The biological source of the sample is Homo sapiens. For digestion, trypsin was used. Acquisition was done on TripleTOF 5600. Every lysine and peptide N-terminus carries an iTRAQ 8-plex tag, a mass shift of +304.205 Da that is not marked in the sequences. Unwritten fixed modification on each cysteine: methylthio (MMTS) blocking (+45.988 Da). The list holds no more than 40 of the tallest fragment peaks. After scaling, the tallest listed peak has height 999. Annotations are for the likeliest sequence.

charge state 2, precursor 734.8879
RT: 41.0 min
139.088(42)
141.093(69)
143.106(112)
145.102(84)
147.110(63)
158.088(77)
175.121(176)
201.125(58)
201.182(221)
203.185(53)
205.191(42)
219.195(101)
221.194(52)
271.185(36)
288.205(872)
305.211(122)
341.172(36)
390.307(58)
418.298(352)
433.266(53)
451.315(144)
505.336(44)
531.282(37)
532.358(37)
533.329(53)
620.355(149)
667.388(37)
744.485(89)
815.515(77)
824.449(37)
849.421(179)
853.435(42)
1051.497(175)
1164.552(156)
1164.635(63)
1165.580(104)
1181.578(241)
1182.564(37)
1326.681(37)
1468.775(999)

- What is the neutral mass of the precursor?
  1467.761 Da = 2 × (m/z − 1.00728).

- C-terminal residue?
  The residue is arginine (R).

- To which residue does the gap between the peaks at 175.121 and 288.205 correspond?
  Subtraction gives 113.084, which matches the residue mass of leucine or isoleucine (L/I) (113.084).

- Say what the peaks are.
  precursor = 1468.775; y2 = 288.205; b1 = 418.298; b9 = 1181.578; y8 = 849.421; y1 = 175.121; y10 = 1051.497; b9-NH3 = 1164.552; b3 = 620.355; cleaved tag = 305.211; a1 = 390.307; b2 = 505.336; y5 = 531.282; b5 = 824.449

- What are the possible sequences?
  LSDGFNGADLR
ID confidence: 0.99
Other possibilities: none found

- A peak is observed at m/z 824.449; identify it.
  Peak m/z 824.449 -> b5: the first 5 residues (LSDGF), charge 1+.

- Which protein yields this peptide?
  26S proteasome regulatory subunit 10B (PSMC6, P62333), residues 334 to 344.

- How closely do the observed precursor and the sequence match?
  The calculated m/z is 734.8885, so the error is -0.8 ppm.